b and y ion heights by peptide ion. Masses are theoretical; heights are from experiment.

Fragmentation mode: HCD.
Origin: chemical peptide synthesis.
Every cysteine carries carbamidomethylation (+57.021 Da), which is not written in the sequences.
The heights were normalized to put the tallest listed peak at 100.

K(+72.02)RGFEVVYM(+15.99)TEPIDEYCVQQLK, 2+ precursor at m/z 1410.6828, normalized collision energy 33
moz = 147.113 int = 24 ion = y1
moz = 260.197 int = 35 ion = y2
moz = 388.255 int = 43 ion = y3
moz = 516.314 int = 100 ion = y4
moz = 615.382 int = 55 ion = y5
moz = 763.371 int = 41 ion = b12++

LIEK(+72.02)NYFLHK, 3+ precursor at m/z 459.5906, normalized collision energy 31
moz = 147.113 int = 67 ion = y1
moz = 199.132 int = 5 ion = y3++
moz = 227.175 int = 38 ion = b2
moz = 272.666 int = 5 ion = y4++
moz = 278.671 int = 1 ion = b4++
moz = 284.172 int = 100 ion = y2
moz = 335.692 int = 1 ion = b5++
moz = 354.197 int = 4 ion = y5++
moz = 356.218 int = 7 ion = b3
moz = 397.256 int = 53 ion = y3
moz = 411.219 int = 4 ion = y6++
moz = 417.224 int = 2 ion = b6++
moz = 511.277 int = 28 ion = y7++
moz = 544.324 int = 57 ion = y4
moz = 556.334 int = 9 ion = b4
moz = 575.798 int = 35 ion = y8++
moz = 632.340 int = 33 ion = y9++
moz = 670.377 int = 7 ion = b5
moz = 707.388 int = 36 ion = y5
moz = 821.430 int = 63 ion = y6
moz = 833.440 int = 2 ion = b6
moz = 980.509 int = 1 ion = b7
moz = 1021.547 int = 26 ion = y7
moz = 1093.593 int = 1 ion = b8
moz = 1150.589 int = 8 ion = y8

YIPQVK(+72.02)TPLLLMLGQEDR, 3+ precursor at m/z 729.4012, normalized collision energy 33
moz = 175.119 int = 15 ion = y1
moz = 274.127 int = 1 ion = y4++
moz = 277.155 int = 9 ion = b2
moz = 290.146 int = 9 ion = y2
moz = 359.180 int = 2 ion = y6++
moz = 374.207 int = 2 ion = b3
moz = 419.188 int = 4 ion = y3
moz = 424.700 int = 1 ion = y7++
moz = 451.753 int = 2 ion = b7++
moz = 500.279 int = 3 ion = b8++
moz = 502.266 int = 1 ion = b4
moz = 547.247 int = 10 ion = y4
moz = 556.821 int = 4 ion = b9++
moz = 601.334 int = 4 ion = b5
moz = 604.269 int = 100 ion = y5
moz = 613.363 int = 3 ion = b10++
moz = 642.853 int = 1 ion = y11++
moz = 717.353 int = 56 ion = y6
moz = 801.451 int = 5 ion = b6
moz = 848.393 int = 51 ion = y7
moz = 902.498 int = 10 ion = b7
moz = 955.524 int = 2 ion = y16++
moz = 961.477 int = 32 ion = y8
moz = 999.551 int = 2 ion = b8
moz = 1074.561 int = 15 ion = y9
moz = 1112.635 int = 13 ion = b9
moz = 1187.645 int = 2 ion = y10
moz = 1225.719 int = 13 ion = b10
moz = 1284.698 int = 12 ion = y11
moz = 1338.803 int = 4 ion = b11
moz = 1385.746 int = 5 ion = y12
moz = 1585.862 int = 2 ion = y13
moz = 1684.930 int = 2 ion = y14